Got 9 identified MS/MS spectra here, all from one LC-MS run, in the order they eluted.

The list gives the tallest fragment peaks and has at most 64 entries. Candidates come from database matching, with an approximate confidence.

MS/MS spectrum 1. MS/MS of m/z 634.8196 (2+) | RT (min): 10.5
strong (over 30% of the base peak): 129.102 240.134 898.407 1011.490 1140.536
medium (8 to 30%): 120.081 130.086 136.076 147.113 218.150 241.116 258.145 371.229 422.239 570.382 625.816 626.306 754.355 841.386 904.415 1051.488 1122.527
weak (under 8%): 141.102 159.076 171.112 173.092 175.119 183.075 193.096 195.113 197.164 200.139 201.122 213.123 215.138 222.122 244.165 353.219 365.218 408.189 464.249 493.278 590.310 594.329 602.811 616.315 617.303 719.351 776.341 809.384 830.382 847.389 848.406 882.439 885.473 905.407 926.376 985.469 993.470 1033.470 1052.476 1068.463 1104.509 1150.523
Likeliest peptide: KELGSC[+57.0215]TAGFAK - confident, 99%
Molecular formula: C54H89N15O18S | Bonds covered: 11 of 11
Explained peaks: immonium F at 120.08, y1-H2O at 129.10, y1-NH3 at 130.09, y1 at 147.11, int LG at 171.11, int TA at 173.09, y2-H2O at 200.14, y2-NH3 at 201.12, y2 at 218.15, b2-H2O at 240.13, b2-NH3 at 241.12, b2 at 258.15, b3-H2O at 353.22, y3 at 365.22, b3 at 371.23, y4 at 422.24, y5 at 493.28, y6 at 594.33, p-H2O^2 at 625.82, p-NH3^2 at 626.31, y7 at 754.36, y8 at 841.39, b8 at 847.39, y9 at 898.41, b9 at 904.42, y10 at 1011.49, b10-H2O at 1033.47, b10 at 1051.49, b11-H2O at 1104.51, b11 at 1122.53, y11 at 1140.54

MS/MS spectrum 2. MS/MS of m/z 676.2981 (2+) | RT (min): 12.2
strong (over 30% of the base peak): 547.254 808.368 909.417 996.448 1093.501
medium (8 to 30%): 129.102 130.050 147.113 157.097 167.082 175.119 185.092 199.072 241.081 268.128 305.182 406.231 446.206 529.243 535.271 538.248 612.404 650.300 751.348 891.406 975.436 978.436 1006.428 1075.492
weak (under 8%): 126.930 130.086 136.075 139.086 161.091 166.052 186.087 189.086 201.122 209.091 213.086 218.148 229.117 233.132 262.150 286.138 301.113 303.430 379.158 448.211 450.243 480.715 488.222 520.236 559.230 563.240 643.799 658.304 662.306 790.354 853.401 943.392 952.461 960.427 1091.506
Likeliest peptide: [+42.0106]-SEPSTGTDETSAK - confident, 99%
Molecular formula: C53H86N14O27 | Bonds covered: 12 of 12
Explained peaks: y1-H2O at 129.10, b1 at 130.05, y1-NH3 at 130.09, y1 at 147.11, int PS-CO at 157.10, int ST-CO at 161.09, int PS-H2O at 167.08, int PS at 185.09, int ST at 189.09, y2-NH3 at 201.12, y2 at 218.15, b2-H2O at 241.08, int PST-H2O at 268.13, int PST at 286.14, y3 at 305.18, y4 at 406.23, y9-H2O^2 at 446.21, y5 at 535.27, y11-H2O^2 at 538.25, y11^2 at 547.25, y6 at 650.30, y7 at 751.35, y8-H2O at 790.35, y8 at 808.37, y9-H2O at 891.41, y9 at 909.42, y10-H2O at 978.44, y10 at 996.45, y11-H2O at 1075.49, y11 at 1093.50

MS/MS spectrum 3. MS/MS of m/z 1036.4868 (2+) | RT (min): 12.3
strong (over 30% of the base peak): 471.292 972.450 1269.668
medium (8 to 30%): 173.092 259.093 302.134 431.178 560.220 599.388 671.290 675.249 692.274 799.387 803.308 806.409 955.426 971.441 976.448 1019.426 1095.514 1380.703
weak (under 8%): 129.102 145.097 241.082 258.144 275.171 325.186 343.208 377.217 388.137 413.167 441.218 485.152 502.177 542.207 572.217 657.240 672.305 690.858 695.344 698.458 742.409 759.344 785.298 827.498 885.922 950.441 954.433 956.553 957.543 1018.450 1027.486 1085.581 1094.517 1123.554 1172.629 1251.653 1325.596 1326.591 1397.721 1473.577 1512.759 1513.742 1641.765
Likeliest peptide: TAEEEDQPSEEEVKPVQK - confident, 99%
Molecular formula: C86H138N22O37 | Bonds covered: 14 of 17
Explained peaks: y1-H2O at 129.10, a2 at 145.10, b2 at 173.09, int EE-H2O at 241.08, y2-NH3 at 258.14, int EE at 259.09, y2 at 275.17, b3 at 302.13, int PVQ at 325.19, int EEE at 388.14, b4-H2O at 413.17, b4 at 431.18, y4 at 471.29, int EEDQ at 502.18, b5-H2O at 542.21, b5 at 560.22, int PSEEE at 572.22, y5 at 599.39, b6-H2O at 657.24, int PSEEEV at 671.29, b6 at 675.25, y12-NH3^2 at 690.86, y6 at 698.46, b7-H2O at 785.30, b7 at 803.31, y7 at 827.50, y15^2 at 885.92, y16^2 at 950.44, b17-H2O^2 at 954.43, y8 at 956.55, p-H2O^2 at 1027.49, y9 at 1085.58, y10 at 1172.63, y11-H2O at 1251.65, y11 at 1269.67, y12-NH3 at 1380.70, y12 at 1397.72, b13 at 1473.58, y13 at 1512.76

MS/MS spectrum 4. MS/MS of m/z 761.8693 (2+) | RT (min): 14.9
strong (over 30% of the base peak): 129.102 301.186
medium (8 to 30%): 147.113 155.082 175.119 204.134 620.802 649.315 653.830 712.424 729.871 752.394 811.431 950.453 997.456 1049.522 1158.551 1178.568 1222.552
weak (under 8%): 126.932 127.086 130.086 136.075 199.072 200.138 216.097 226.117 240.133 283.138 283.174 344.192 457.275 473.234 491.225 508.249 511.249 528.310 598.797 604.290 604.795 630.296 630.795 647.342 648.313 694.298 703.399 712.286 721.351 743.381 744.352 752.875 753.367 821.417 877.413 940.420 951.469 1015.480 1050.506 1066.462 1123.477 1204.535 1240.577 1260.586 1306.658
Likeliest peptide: GPAGPQGM[+15.9949]PGEAGVPGK - confident, 99%
Molecular formula: C64H103N19O22S | Bonds covered: 11 of 16
Explained peaks: a2 at 127.09, y1-H2O at 129.10, y1-NH3 at 130.09, y1 at 147.11, b2 at 155.08, y2 at 204.13, b3 at 226.12, b4 at 283.14, y3-H2O at 283.17, y3 at 301.19, y5 at 457.28, b6-NH3 at 491.23, b6 at 508.25, int PGEAGV at 511.25, y6 at 528.31, y13^2 at 620.80, y14^2 at 649.32, b8-H2O at 694.30, p-CH4SO^2 at 729.87, p-H2O^2 at 752.88, p-NH3^2 at 753.37, y9 at 811.43, y11 at 1015.48, b12 at 1066.46, b13 at 1123.48, b14-CH4SO at 1158.55, b14-H2O at 1204.54, b14 at 1222.55, y13 at 1240.58

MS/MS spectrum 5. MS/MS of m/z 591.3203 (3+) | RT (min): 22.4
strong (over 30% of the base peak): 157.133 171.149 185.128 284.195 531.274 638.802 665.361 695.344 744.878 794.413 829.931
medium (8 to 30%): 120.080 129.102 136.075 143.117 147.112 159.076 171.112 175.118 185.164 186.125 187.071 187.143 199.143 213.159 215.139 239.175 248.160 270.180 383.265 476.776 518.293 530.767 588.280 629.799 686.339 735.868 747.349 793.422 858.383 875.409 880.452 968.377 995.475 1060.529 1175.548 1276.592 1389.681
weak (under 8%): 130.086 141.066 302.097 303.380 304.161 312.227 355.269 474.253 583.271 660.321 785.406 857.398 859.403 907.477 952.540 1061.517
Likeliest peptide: IAVVLTDGKQSEGPETK - confident, 99%
Molecular formula: C76H130N20O28 | Bonds covered: 14 of 16
Explained peaks: y1-H2O at 129.10, y1-NH3 at 130.09, int AV-CO at 143.12, y1 at 147.11, a2 at 157.13, int EG-CO at 159.08, int AV at 171.11, int VV-CO at 171.15, b2 at 185.13, int VL-CO at 185.16, int GK at 186.13, int EG at 187.07, int LT-CO at 187.14, int VV at 199.14, int VL at 213.16, int LT at 215.14, y2 at 248.16, int AVV at 270.18, b3 at 284.20, int VVL at 312.23, a4 at 355.27, b4 at 383.27, y4 at 474.25, y10^2 at 530.77, y5 at 531.27, y11^2 at 588.28, y12-H2O^2 at 629.80, y12^2 at 638.80, y6 at 660.32, y13-H2O^2 at 686.34, y13^2 at 695.34, y14-H2O^2 at 735.87, y14^2 at 744.88, y7 at 747.35, y15-H2O^2 at 785.41, y15^2 at 794.41, y16^2 at 829.93, y8-H2O at 857.40, y8-NH3 at 858.38, y8 at 875.41, y10 at 1060.53, y11 at 1175.55, y12 at 1276.59, y13 at 1389.68

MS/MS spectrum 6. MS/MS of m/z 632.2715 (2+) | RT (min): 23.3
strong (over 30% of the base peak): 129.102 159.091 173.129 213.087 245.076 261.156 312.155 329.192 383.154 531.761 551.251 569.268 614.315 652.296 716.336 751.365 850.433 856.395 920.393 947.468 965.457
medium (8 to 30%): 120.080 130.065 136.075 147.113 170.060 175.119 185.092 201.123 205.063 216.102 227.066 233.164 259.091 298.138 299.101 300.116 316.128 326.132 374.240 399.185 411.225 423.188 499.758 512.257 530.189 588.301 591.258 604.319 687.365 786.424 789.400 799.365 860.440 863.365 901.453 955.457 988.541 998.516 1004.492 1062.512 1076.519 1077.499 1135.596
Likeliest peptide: EDVGM[+15.9949]FGSSYR - confident, 99%
Molecular formula: C53H78N14O20S | Bonds covered: 6 of 10
Explained peaks: immonium F at 120.08, immonium Y at 136.08, y1 at 175.12, b2-H2O at 227.07, b2 at 245.08, b3-H2O at 326.13, b4-H2O at 383.15, y7-H2O^2 at 423.19, b5-H2O at 530.19, y5 at 569.27, y6 at 716.34, y8-CH4SO at 856.40, y7 at 863.37, y8 at 920.39, y9-CH4SO at 955.46

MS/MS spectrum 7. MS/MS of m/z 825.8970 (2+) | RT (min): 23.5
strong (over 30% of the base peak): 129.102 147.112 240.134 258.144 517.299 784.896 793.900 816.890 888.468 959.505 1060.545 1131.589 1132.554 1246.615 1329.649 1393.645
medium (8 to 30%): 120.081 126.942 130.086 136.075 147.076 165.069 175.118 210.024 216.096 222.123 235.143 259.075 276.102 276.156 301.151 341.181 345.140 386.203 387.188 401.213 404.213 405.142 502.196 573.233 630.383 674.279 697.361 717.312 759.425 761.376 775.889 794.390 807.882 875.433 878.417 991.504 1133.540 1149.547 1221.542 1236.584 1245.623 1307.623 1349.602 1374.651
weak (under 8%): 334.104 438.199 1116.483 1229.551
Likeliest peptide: EKM[+15.9949]DATAEELLQEK - confident, 99%
Molecular formula: C68H115N17O28S | Bonds covered: 13 of 13
Explained peaks: y1-H2O at 129.10, y1-NH3 at 130.09, y1 at 147.11, b2-H2O at 240.13, b2 at 258.14, y2 at 276.16, b3-CH4SO at 341.18, y3-H2O at 386.20, y3-NH3 at 387.19, y3 at 404.21, b4-H2O at 502.20, y4 at 517.30, b5-H2O at 573.23, y5 at 630.38, b6-H2O at 674.28, y6 at 759.43, y13^2 at 761.38, p-CH4SO^2 at 793.90, p-H2O^2 at 816.89, y7 at 888.47, y8 at 959.51, y9 at 1060.55, b10-H2O at 1116.48, y10 at 1131.59, y11 at 1246.62, y12-CH4SO at 1329.65, y12 at 1393.65

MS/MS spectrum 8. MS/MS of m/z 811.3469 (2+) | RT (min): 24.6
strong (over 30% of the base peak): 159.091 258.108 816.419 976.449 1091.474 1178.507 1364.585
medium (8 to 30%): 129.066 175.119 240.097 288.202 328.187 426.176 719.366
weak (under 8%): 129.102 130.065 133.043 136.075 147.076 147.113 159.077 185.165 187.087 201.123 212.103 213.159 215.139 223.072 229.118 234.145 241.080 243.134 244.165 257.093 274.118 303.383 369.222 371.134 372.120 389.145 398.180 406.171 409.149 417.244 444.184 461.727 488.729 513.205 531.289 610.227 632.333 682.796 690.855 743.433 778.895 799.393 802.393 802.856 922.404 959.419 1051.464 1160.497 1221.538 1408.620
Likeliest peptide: EQWSDC[+57.0215]PSTNEIR - confident, 99%
Molecular formula: C66H100N20O26S | Bonds covered: 11 of 12
Explained peaks: immonium C(cam) at 133.04, immonium W at 159.09, y1 at 175.12, int EI-CO at 215.14, b2-H2O at 240.10, b2-NH3 at 241.08, int EI at 243.13, b2 at 258.11, int WS at 274.12, y2 at 288.20, int WSD-H2O at 371.13, int WSD at 389.15, y3 at 417.24, b3-H2O at 426.18, b3 at 444.18, y8^2 at 488.73, b4-H2O at 513.21, y4 at 531.29, y5 at 632.33, y11^2 at 682.80, y6 at 719.37, y7-NH3 at 799.39, y7 at 816.42, y8-NH3 at 959.42, y8 at 976.45, y9 at 1091.47, y10-H2O at 1160.50, y10 at 1178.51, y11 at 1364.59

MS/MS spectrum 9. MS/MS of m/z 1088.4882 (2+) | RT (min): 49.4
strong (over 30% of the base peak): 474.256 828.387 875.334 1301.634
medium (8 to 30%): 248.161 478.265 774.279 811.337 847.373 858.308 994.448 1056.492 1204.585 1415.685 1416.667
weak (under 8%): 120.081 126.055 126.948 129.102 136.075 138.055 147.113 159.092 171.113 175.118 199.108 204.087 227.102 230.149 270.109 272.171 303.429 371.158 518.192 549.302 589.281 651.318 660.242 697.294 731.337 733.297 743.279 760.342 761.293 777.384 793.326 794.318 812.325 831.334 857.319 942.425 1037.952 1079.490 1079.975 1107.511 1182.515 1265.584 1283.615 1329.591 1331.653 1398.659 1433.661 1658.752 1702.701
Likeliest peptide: TPGDM[+15.9949]GWNPPIFSGNDPETK - confident, 99%
Molecular formula: C95H138N24O33S | Bonds covered: 15 of 19
Explained peaks: immonium F at 120.08, y1-H2O at 129.10, y1 at 147.11, immonium W at 159.09, a2 at 171.11, b2 at 199.11, int PE at 227.10, y2-H2O at 230.15, y2 at 248.16, int PGD at 270.11, b4 at 371.16, y4 at 474.26, b5 at 518.19, y5 at 589.28, y12^2 at 651.32, int PGDM[+15.9949]GW at 660.24, b7-CH4SO at 697.29, a7 at 733.30, b7-H2O at 743.28, y7 at 760.34, b7 at 761.29, b8-CH4SO at 811.34, y8 at 847.37, b8-H2O at 857.32, b8-NH3 at 858.31, b8 at 875.33, y9 at 994.45, y19^2 at 1037.95, p-CH4SO^2 at 1056.49, p-H2O^2 at 1079.49, p-NH3^2 at 1079.98, y10 at 1107.51, b11 at 1182.52, y11 at 1204.59, y12-H2O at 1283.62, y12 at 1301.63, b12 at 1329.59, y13-NH3 at 1398.66, y13 at 1415.69, y15 at 1658.75, b16 at 1702.70

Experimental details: Peptides were produced with trypsin as the protease. Frag. method: HCD.